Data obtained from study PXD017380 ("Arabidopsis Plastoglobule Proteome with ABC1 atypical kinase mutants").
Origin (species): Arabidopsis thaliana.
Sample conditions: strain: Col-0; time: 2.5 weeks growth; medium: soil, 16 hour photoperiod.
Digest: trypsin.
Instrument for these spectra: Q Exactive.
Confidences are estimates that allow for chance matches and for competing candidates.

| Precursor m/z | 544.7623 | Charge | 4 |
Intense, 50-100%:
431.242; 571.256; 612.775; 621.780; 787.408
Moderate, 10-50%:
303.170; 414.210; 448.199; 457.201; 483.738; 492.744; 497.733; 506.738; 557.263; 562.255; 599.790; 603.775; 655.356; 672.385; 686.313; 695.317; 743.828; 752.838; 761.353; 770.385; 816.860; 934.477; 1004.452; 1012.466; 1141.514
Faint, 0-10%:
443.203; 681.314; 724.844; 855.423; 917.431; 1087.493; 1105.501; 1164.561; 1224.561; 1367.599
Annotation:
m/z 431.24: y3
m/z 672.39: y5
m/z 787.41: y6
m/z 934.48: y7
m/z 1164.56: y9
m/z 457.20: b9^2
m/z 1012.47: b10
m/z 506.74: b10^2
m/z 1141.51: b11
m/z 571.26: b11^2
m/z 621.78: b12^2
m/z 695.32: b13^2
m/z 752.84: b14^2
m/z 816.86: b15^2
m/z 414.21: y3-17
m/z 655.36: y5-17
m/z 770.39: y6-17
m/z 917.43: y7-17
m/z 448.20: b9-18^2
m/z 497.73: b10-18^2
m/z 562.26: b11-18^2
m/z 1224.56: b12-18
m/z 612.78: b12-18^2
m/z 686.31: b13-18^2
m/z 743.83: b14-18^2
Rank 1: HSGRPGGM(diox)TVETFDQLQQR - 0.30